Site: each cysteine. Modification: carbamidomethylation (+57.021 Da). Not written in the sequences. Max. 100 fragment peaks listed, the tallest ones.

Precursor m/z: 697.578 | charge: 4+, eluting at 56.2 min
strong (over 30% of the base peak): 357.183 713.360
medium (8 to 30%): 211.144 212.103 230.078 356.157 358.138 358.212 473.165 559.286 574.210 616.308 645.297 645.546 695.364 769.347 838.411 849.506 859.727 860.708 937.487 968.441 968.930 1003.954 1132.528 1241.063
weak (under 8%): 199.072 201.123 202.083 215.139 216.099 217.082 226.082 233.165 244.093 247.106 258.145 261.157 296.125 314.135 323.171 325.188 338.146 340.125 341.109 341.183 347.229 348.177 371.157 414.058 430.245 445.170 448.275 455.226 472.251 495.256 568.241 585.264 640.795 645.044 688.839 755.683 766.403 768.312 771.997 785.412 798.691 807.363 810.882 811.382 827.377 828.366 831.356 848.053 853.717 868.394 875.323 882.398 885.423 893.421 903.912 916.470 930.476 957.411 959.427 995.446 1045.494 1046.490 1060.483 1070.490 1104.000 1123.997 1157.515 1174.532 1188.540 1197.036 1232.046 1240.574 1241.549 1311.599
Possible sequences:
  PLPSEGSLAEADHTAHEEMEAHTTVK (very high)
Mods: none
Formula: C117H183N33O44S
From protein: SAFB-like transcription modulator (SLTM, Q9NWH9)
Residues: 211-236
Species: Homo sapiens
Assigned peaks: y3 at 347.229, y4 at 448.275, y7 at 785.412, y8 at 916.470, y9 at 1045.494, y10 at 1174.532, y11 at 1311.599, y14 2+ at 810.882, y15 2+ at 868.394, y16 2+ at 903.912, y17 2+ at 968.441, y18 2+ at 1003.954, y19 2+ at 1060.483, y20 2+ at 1104.000, y21 2+ at 1132.528, y22 2+ at 1197.036, y23 2+ at 1240.574, y23 3+ at 827.377, y24 3+ at 859.727, y24 4+ at 645.044, b2 at 211.144, b24 3+ at 848.053, y10-NH3 at 1157.515, y17-H2O 2+ at 959.427, y18-NH3 2+ at 995.446, y21-NH3 2+ at 1123.997, y22-NH3 2+ at 1188.540, y23-NH3 2+ at 1232.046, internal GSL at 258.145, internal PSE-H2O at 296.125, internal PSE at 314.135, internal AHE at 338.146, internal PSEG at 371.157, y14 2+ 13C at 811.382, y9 13C at 1046.490

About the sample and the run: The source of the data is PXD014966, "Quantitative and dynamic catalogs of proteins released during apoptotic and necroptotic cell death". This sample is of Homo sapiens origin. Sample conditions: time: 3 h; method: label-free. Proteins were cut into peptides with trypsin. Fragmentation technique: HCD.